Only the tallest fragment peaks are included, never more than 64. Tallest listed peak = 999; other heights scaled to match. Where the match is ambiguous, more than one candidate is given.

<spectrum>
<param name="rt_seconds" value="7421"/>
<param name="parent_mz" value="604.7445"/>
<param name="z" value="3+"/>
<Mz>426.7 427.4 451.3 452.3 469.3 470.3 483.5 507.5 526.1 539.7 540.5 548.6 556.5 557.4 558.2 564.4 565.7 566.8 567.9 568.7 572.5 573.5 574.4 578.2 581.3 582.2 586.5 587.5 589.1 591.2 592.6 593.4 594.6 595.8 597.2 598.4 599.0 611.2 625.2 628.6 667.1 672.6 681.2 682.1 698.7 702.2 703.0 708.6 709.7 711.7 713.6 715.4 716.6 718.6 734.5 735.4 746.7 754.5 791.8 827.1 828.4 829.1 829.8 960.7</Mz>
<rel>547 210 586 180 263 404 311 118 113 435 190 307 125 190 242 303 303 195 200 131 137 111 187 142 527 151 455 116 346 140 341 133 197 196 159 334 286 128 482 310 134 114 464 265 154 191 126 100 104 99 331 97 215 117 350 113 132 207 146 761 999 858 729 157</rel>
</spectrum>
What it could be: {"(+304.21)-K(+304.21)DLLGIIK(+304.21)": "99%"}
Modifications: a TMTpro tag on the N-terminus, a TMTpro tag on K1 and a TMTpro tag on K8
Chemical formula: C66[13C]21H153N13[15N]6O20
Precursor mass error: +2.8 ppm
Matched intensity: 16%
Bond coverage: 5 of 7
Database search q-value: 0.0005
Protein: Small ribosomal subunit protein mS31 (MRPS31, Q92665)
Residues the ladder does not order: K1-D2, G5-I6
Fragment assignments: 451.3 is y1, 452.3 is y1 13C, 483.5 is b3 2+, 564.4 is y2, 599.0 is prec-H2O 3+, 625.2 is b6 2+, 734.5 is y4, 735.4 is y4 13C, 960.7 is y6

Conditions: Sample organism: Homo sapiens. Experimental condition: strain: HEK293A; material: cells; extract: streptavidin pulldown of biotinylated proteins; multiplexed conditions: Galphaq(Q209L)-TurboID, Galphaq(wild type)-TurboID, TurboID-CaaX control. Protease for the digest: trypsin. Instrument: Orbitrap Fusion, CID. The fragment scans are low resolution (about ±0.5 m/z).